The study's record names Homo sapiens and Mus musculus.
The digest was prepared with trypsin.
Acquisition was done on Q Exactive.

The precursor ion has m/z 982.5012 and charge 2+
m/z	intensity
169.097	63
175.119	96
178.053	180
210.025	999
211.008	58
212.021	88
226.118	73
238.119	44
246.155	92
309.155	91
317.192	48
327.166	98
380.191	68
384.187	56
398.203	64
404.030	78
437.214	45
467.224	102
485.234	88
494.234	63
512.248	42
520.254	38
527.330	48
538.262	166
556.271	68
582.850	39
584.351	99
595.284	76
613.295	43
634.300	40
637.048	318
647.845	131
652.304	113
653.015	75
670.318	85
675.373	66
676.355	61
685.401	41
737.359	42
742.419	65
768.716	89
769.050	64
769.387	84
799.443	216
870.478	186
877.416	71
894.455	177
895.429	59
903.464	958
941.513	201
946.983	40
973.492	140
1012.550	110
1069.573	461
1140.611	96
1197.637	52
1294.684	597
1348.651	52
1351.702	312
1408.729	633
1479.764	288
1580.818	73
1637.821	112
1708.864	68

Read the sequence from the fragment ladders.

With a charge of 2+, the precursor at m/z 982.5012 amounts to 1962.988 Da as a neutral molecule.

y ladder, starting at 19.018 for water plus a proton, read from the C-terminus:
y1 175.119: +156.101 = R
y2 246.155: +71.036 = A
y3 317.192: +71.037 = A
y5 527.330: +210.138 = maybe L/I + P; order not shown
y6 584.351: +57.021 = G
y7 685.401: +101.050 = T
y8 742.419: +57.018 = G
y9 799.443: +57.024 = G
y10 870.478: +71.035 = A
y11 941.513: +71.035 = A
y12 1012.550: +71.037 = A
y13 1069.573: +57.023 = G
y14 1140.611: +71.038 = A
y15 1197.637: +57.026 = G
y16 1294.684: +97.047 = P
y17 1351.702: +57.018 = G
y18 1408.729: +57.027 = G
y19 1479.764: +71.035 = A
y20 1580.818: +101.054 = T
y21 1637.821: +57.003 = G
y22 1708.864: +71.043 = A
Between the last y ion and the whole peptide (MH+): 255.13 = unidentified residues

In the b series, reading runs from the N-terminus and begins at a proton (1.007):
b 327.166: +326.159 = unidentified residues
b 384.187: +57.021 = G
b 485.234: +101.047 = T
b 556.271: +71.037 = A
b 613.295: +57.024 = G
b 670.318: +57.023 = G
b 895.429: +225.111 = maybe P + Q; order not shown

Putting the steps together: [255.13 Da]AGTAGGPGAGAAAGGTG[210.138 Da]AAR. This is not a full sequence.

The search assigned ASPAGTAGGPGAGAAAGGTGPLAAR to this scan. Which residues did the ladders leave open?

The gap of 255.13 is ASP, calculated 255.122.
The gap of 210.138 is PL, calculated 210.137.
Peptide mass: 1962.987 Da (calculated).

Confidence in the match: near certain, 99%
Assignments:
169.097  internal-PA
175.119  y1
226.118  internal-PAG
238.119  b3-H2O
246.155  y2
309.155  b4-H2O
317.192  y3
327.166  b4
384.187  b5
398.203  internal-PAGTA
467.224  b6-H2O
485.234  b6
527.330  y5
538.262  b7-H2O
556.271  b7
584.351  y6
595.284  b8-H2O
613.295  b8
647.845  y16^2
652.304  b9-H2O
670.318  b9
676.355  y17^2
685.401  y7
742.419  y8
799.443  y9
870.478  y10
877.416  b12-H2O
894.455  y23-H2O^2
895.429  b12
903.464  y23^2
941.513  y11
946.983  y24^2
973.492  p-H2O^2
1012.550  y12
1069.573  y13
1140.611  y14
1197.637  y15
1294.684  y16
1351.702  y17
1408.729  y18
1479.764  y19
1580.818  y20
1637.821  y21
1708.864  y22